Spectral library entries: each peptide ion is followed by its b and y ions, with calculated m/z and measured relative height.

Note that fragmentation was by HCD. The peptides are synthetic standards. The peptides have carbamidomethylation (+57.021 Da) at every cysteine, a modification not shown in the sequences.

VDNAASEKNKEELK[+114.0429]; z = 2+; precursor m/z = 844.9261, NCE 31
215.103|9.0 (b2)
261.156|100.0 (y1)
329.146|29.0 (b3)
374.240|46.0 (y2)
400.183|21.0 (b4)
471.220|11.0 (b5)
658.310|10.0 (b12++)
680.857|19.0 (y11++)
714.852|19.0 (b13++)
737.878|68.0 (y12++)
795.392|27.0 (y13++)
874.463|10.0 (y6)
1002.558|25.0 (y7)
1057.527|10.0 (b10)
1131.600|17.0 (y8)
1186.570|14.0 (b11)
1218.632|53.0 (y9)
1289.670|20.0 (y10)
1315.612|24.0 (b12)
1428.697|33.0 (b13)

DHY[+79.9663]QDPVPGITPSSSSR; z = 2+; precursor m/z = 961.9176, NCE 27
175.119|3.0 (y1)
253.093|20.0 (b2)
496.123|15.0 (b3)
620.300|30.0 (y6)
624.181|15.0 (b4)
721.348|29.0 (y7)
739.208|63.0 (b5)
836.261|3.0 (b6)
891.453|4.0 (y9)
904.404|6.0 (y16++)
935.329|57.0 (b7)
988.506|100.0 (y10)
1184.627|46.0 (y12)
1202.488|9.0 (b10)
1299.654|7.0 (y13)
1303.535|4.0 (b11)
1427.713|5.0 (y14)
1670.742|4.0 (y15)

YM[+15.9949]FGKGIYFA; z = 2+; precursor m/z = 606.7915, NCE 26
237.123|94.0 (y2)
311.106|50.0 (b2)
400.187|12.0 (y3)
458.174|11.0 (b3)
488.733|21.0 (b8++)
562.268|6.0 (b9++)
643.291|6.0 (b5)
755.409|21.0 (y7)
813.396|60.0 (b7)
902.477|100.0 (y8)
976.460|94.0 (b8)
1049.512|9.0 (y9)
1123.528|8.0 (b9)

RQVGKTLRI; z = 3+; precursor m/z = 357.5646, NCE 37
132.102|7.0 (y1)
285.167|100.0 (b2)
288.203|57.0 (y2)
335.703|3.0 (b6++)
384.235|19.0 (b3)
401.287|33.0 (y3)
441.257|37.0 (b4)
502.335|73.0 (y4)
569.352|9.0 (b5)
630.430|11.0 (y5)
687.451|14.0 (y6)

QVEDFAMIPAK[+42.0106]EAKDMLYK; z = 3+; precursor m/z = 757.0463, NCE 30
147.113|10.0 (y1)
228.134|12.0 (b2)
310.176|11.0 (y2)
357.177|2.0 (b3)
554.301|5.0 (y4)
584.308|2.0 (y9++)
668.352|100.0 (y11++)
690.309|2.0 (b6)
724.895|24.0 (y12++)
790.415|23.0 (y13++)
797.423|2.0 (y6)
825.933|22.0 (y14++)
868.460|5.0 (y7)
899.468|10.0 (y15++)
956.981|6.0 (y16++)
997.502|8.0 (y8)
1021.502|12.0 (y17++)
1167.608|5.0 (y9)
1238.645|5.0 (y10)
1335.698|47.0 (y11)

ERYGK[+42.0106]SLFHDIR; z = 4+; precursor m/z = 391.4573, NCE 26
175.119|8.0 (y1)
270.648|52.0 (y4++)
286.151|9.0 (b2)
288.203|94.0 (y2)
338.674|2.0 (b5++)
344.182|80.0 (y5++)
353.198|11.0 (y8+++)
372.205|7.0 (y9+++)
400.724|22.0 (y6++)
403.230|34.0 (y3)
444.240|100.0 (y7++)
449.214|2.0 (b3)
478.593|8.0 (y11+++)
540.289|56.0 (y4)
557.804|5.0 (y9++)
676.341|2.0 (b5)
687.357|59.0 (y5)
800.441|4.0 (y6)
887.473|4.0 (y7)

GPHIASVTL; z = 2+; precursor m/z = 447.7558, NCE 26
132.102|79.0 (y1)
233.150|100.0 (y2)
292.140|8.0 (b3)
331.685|3.0 (b7++)
382.208|23.0 (b8++)
405.224|13.0 (b4)
419.250|1.0 (y4)
476.262|16.0 (b5)
563.294|16.0 (b6)
662.362|77.0 (b7)
763.410|67.0 (b8)

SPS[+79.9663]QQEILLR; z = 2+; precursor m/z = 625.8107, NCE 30
175.119|39.0 (y1)
185.092|40.0 (b2)
288.203|35.0 (y2)
352.090|5.0 (b3)
386.240|4.0 (y6++)
401.287|64.0 (y3)
450.269|9.0 (y7++)
480.149|5.0 (b4)
514.371|47.0 (y4)
582.295|45.0 (y9++)
608.208|8.0 (b5)
643.414|100.0 (y5)
737.250|8.0 (b6)
771.472|93.0 (y6)
850.334|9.0 (b7)
899.531|44.0 (y7)
1066.529|29.0 (y8)

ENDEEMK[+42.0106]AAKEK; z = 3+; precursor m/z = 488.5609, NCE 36
147.113|23.0 (y1)
238.147|1.0 (y4++)
244.093|1.0 (b2)
273.666|4.0 (y5++)
276.155|100.0 (y2)
358.719|12.0 (y6++)
404.250|10.0 (y3)
424.239|11.0 (y7++)
475.287|18.0 (y4)
488.760|6.0 (y8++)
546.325|29.0 (y5)
553.282|2.0 (y9++)
610.795|2.0 (y10++)
716.430|16.0 (y6)
847.471|8.0 (y7)
976.513|2.0 (y8)

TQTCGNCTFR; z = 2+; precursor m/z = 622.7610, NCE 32
175.119|7.0 (y1)
230.114|50.0 (b2)
322.187|6.0 (y2)
331.161|7.0 (b3)
423.235|6.0 (y3)
457.684|6.0 (y7++)
508.208|3.0 (y8++)
583.266|9.0 (y4)
697.309|7.0 (y5)
754.330|37.0 (y6)
914.361|42.0 (y7)
1015.408|100.0 (y8)

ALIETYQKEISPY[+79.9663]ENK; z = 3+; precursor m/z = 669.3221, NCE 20
147.113|2.0 (y1)
185.128|36.0 (b2)
298.213|18.0 (b3)
365.644|27.0 (y5++)
409.160|51.0 (y6++)
427.255|4.0 (b4)
465.702|5.0 (y7++)
528.303|4.0 (b5)
538.785|36.0 (b9++)
594.271|11.0 (y9++)
595.327|20.0 (b10++)
638.843|29.0 (b11++)
730.281|53.0 (y5)
739.832|21.0 (y11++)
790.356|42.0 (y12++)
817.313|61.0 (y6)
819.425|3.0 (b7)
854.877|80.0 (y13++)
911.419|100.0 (y14++)
930.397|12.0 (y7)
1076.562|28.0 (b9)
1189.646|21.0 (b10)
1276.678|13.0 (b11)

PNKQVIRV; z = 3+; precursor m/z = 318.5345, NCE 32
118.086|7.0 (y1)
170.603|2.0 (b3++)
212.103|22.0 (b2)
234.632|2.0 (b4++)
274.187|30.0 (y2)
340.198|8.0 (b3)
371.750|4.0 (y6++)
387.271|100.0 (y3)
468.257|6.0 (b4)
486.340|55.0 (y4)
614.398|43.0 (y5)
742.493|3.0 (y6)

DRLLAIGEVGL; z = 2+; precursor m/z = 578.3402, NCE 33
132.102|27.0 (y1)
189.123|51.0 (y2)
272.135|2.0 (b2)
288.192|17.0 (y3)
370.227|4.0 (b7++)
385.219|2.0 (b3)
434.748|3.0 (b8++)
474.256|2.0 (y5)
484.282|1.0 (b9++)
498.303|9.0 (b4)
569.341|24.0 (b5)
587.340|1.0 (y6)
682.425|34.0 (b6)
739.446|19.0 (b7)
868.489|100.0 (b8)
967.557|25.0 (b9)
1024.579|14.0 (b10)